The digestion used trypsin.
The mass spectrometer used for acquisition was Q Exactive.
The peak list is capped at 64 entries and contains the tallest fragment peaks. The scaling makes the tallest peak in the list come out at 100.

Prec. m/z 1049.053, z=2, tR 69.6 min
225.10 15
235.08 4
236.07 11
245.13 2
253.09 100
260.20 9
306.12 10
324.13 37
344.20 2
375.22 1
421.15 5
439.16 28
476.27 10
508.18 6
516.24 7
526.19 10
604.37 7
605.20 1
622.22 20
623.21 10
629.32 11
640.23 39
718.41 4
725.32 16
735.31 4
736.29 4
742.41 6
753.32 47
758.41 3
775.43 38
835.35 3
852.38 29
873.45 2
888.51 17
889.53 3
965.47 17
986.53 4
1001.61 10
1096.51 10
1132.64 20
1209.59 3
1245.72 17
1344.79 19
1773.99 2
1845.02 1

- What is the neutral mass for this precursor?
  First m/z − 1.00728, then × 2: 2096.091 Da.

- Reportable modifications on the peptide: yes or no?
  None.

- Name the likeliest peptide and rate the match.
  1. DHADSNIVIMLIGNKTDLK (99%)

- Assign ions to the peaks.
  b2 (253.09), b7 (753.32), b6 (640.23), y7 (775.43), b3 (324.13), b8 (852.38), b4 (439.16), y10 (1132.64), b6-H2O (622.22), y12 (1344.79), y11 (1245.72), y8 (888.51), b9 (965.47), a2 (225.10), b10 (1096.51), b3-H2O (306.12), y4 (476.27), b5 (526.19), y9 (1001.61), y2 (260.20), y5 (604.37), b5-H2O (508.18), b4-H2O (421.15), b2-H2O (235.08), y6 (718.41), b7-H2O (735.31), b7-NH3 (736.29), b11 (1209.59), y7-NH3 (758.41), b8-NH3 (835.35), internal VIM (344.20), internal IM (245.13), y16 (1773.99), y17 (1845.02), y3 (375.22)